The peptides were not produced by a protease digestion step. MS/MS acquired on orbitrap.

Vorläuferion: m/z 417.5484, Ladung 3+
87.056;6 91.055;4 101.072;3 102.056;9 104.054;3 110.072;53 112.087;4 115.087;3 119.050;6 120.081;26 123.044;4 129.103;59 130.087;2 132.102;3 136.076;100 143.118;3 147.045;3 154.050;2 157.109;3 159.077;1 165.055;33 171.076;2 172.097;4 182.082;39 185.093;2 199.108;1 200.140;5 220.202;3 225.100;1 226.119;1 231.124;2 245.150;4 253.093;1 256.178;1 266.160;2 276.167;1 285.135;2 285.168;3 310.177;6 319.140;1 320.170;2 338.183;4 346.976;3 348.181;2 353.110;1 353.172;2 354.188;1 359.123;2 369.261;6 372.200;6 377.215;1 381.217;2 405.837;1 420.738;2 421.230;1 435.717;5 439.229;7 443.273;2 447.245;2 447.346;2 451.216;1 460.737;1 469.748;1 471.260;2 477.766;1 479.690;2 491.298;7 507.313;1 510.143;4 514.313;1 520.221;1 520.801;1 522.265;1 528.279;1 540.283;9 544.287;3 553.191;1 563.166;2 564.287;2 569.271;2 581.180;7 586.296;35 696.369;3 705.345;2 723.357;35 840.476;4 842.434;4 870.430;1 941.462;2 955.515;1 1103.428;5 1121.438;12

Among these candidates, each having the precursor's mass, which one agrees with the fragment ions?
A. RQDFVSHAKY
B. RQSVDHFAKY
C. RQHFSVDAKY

Answer: B, RQSVDHFAKY. Tally of matched b and y ions: 7 for A, 11 for B and 7 for C.

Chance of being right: 0.99
Ion assignments:
101.072: imm. Q
110.072: imm. H
112.087: imm. R-NH3
120.081: imm. F
136.076: imm. Y
182.082: y1
200.140: int(AK)
225.100: int(DH-CO)
253.093: int(DH)
285.135: b5-NH3^2
285.168: b2
310.177: y2
353.172: b6-H2O^2
354.188: b3-H2O
372.200: b3
381.217: y3
435.717: b7^2
528.279: y4
569.271: b5-NH3
586.296: b5
705.345: b6-H2O
723.357: b6
842.434: a7
870.430: b7
941.462: b8